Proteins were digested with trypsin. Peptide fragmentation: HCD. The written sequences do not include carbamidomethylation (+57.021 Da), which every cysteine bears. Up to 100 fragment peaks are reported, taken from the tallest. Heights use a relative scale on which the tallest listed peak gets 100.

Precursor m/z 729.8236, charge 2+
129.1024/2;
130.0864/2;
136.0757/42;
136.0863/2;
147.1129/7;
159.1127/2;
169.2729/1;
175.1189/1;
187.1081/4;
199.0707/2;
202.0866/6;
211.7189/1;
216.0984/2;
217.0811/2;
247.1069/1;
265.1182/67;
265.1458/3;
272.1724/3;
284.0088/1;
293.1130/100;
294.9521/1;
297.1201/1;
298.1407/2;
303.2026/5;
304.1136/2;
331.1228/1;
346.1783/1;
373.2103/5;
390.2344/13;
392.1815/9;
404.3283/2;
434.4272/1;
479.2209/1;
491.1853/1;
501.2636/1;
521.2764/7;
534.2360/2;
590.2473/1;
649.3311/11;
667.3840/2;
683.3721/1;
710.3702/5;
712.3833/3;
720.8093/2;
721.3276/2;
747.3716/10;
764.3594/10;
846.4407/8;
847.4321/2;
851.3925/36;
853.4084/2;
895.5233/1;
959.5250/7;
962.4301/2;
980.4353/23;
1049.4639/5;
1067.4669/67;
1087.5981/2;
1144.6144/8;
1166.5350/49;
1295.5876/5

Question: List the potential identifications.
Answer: YEVSESDQMSGVK
Certainty: 99%

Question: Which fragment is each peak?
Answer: {"y1-H2O+": 129.1024, "y1-NH3+": 130.0864, "imm. Y": 136.0757, "y1+": 147.1129, "int(VS-CO)": 159.1127, "int(VS)": 187.1081, "int(SE-H2O)": 199.0707, "int(SE)": 217.0811, "a2+": 265.1182, "b2+": 293.1130, "y3+": 303.2026, "int(SES)": 304.1136, "int(SDQ)": 331.1228, "y4-NH3+": 373.2103, "y4+": 390.2344, "b3+": 392.1815, "y5+": 521.2764, "y10++": 534.2360, "b5-H2O+": 590.2473, "y6+": 649.3311, "y7+": 764.3594, "y8+": 851.3925, "y9-H2O+": 962.4301, "y9+": 980.4353, "y10-H2O+": 1049.4639, "y10+": 1067.4669, "y11+": 1166.5350, "y12+": 1295.5876}

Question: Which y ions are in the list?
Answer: y1, y3, y4, y5, y6, y7, y8, y9, y10, y11 and y12.